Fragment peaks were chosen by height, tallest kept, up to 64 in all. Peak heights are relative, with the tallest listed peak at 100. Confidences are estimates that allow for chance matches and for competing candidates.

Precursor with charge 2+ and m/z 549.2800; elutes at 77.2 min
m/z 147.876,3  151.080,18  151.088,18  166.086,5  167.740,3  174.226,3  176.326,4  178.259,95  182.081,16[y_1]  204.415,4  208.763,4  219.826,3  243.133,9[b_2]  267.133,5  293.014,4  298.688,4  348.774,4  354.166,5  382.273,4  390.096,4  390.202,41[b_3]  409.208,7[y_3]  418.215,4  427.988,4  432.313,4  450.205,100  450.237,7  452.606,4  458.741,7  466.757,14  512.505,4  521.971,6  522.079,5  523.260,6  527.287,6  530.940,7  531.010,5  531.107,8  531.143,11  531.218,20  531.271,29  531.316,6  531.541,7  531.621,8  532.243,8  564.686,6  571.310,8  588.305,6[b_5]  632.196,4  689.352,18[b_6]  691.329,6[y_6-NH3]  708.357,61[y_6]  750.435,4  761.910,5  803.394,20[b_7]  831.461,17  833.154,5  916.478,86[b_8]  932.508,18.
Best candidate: IEFPTTNLY (confidence 99%)
Chemical formula: C52H76N10O16 | Intensity explained: 33% | Bonds covered: 6 of 8 | Source protein: Ubiquitin carboxyl-terminal hydrolase 24 (USP24, Q9UPU5) | Organism: Homo sapiens | Measured neutral mass: 1096.545 Da | Order not fixed by the main ion series: I1-E2, P4-T5

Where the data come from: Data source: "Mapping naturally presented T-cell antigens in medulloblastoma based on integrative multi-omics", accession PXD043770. Taxon: Homo sapiens. The sample: material: brain tumor tissue; clinical group: medulloblastoma; extract: HLA class I immunoprecipitation (W6/32). Data were acquired on peptides that had not been treated with a protease. The instrument in this experiment was Orbitrap Fusion Lumos; ions were fragmented by CID.